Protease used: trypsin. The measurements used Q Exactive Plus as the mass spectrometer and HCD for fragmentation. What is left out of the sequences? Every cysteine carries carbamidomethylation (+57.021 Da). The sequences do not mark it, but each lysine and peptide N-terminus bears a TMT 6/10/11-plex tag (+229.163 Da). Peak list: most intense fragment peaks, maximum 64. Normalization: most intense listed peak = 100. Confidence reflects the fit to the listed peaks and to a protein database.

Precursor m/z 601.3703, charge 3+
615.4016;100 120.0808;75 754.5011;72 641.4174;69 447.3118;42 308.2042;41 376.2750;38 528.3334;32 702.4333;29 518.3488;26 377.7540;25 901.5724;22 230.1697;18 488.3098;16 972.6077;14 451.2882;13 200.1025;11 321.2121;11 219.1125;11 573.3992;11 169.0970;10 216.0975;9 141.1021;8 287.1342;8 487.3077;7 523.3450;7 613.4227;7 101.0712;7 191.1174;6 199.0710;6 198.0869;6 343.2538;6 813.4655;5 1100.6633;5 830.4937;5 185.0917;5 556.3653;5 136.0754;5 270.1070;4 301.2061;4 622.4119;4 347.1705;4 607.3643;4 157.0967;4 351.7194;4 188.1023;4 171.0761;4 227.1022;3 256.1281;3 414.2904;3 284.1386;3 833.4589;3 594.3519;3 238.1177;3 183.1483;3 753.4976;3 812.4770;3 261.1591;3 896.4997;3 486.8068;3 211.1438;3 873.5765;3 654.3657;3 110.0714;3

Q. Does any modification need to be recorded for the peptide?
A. No, nothing to report.

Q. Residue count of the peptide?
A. Residues: 13.

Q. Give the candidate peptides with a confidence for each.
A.
* ALNILFAQSPAAK 99%

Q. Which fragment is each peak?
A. 101.0712 (Q immonium), 120.0808 (F immonium), 141.1021 (int. PA-CO), 157.0967 (int. SP-CO), 169.0970 (int. PA), 185.0917 (int. SP), 188.1023 (int. QS-CO), 191.1174 (int. FA-CO), 198.0869 (int. QS-H2O), 200.1025 (int. AQ), 216.0975 (int. QS), 219.1125 (int. FA), 230.1697 (intact tag), 238.1177 (int. SPA-H2O), 256.1281 (int. SPA), 261.1591 (int. LF), 287.1342 (int. AQS), 301.2061 (b1), 308.2042 (y4++), 347.1705 (int. FAQ), 351.7194 (y5++), 376.2750 (y1), 414.2904 (b2), 447.3118 (y2), 518.3488 (y3), 528.3334 (b3), 613.4227 (a4), 615.4016 (y4), 641.4174 (b4), 702.4333 (y5), 754.5011 (b5), 812.4770 (y6-H2O), 813.4655 (y6-NH3), 830.4937 (y6), 873.5765 (a6), 901.5724 (b6), 972.6077 (b7), 1100.6633 (b8)

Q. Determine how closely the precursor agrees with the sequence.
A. The calculated m/z equals 601.3695; accordingly, the error equals +1.3 ppm.